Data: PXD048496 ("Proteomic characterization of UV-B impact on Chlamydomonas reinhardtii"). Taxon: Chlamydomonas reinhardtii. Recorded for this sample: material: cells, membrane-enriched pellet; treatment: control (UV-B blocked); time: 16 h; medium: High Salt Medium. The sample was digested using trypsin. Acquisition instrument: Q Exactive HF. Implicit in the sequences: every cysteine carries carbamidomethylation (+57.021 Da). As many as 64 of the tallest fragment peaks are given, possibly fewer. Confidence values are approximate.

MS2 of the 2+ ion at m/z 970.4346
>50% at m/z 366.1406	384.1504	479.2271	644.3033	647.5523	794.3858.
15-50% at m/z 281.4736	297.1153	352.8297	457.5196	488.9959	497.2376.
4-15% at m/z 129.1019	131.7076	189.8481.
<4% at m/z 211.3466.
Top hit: (pyro)-QNASLFDVSHM(ox)CGFSLK
How sure: probable
Modifications: cyclisation to pyroglutamate on the N-terminus and oxidation on M11
Calculated mass: 1938.8604 Da
Mass error: -3.0 ppm
Explained intensity: 70%
Organism: Chlamydomonas reinhardtii
Ion assignments: 129.1019: y1-H2O; 297.1153: b3; 366.1406: b4-H2O; 384.1504: b4; 479.2271: b5-H2O; 497.2376: b5; 644.3033: b6; 794.3858: y7-CH4SO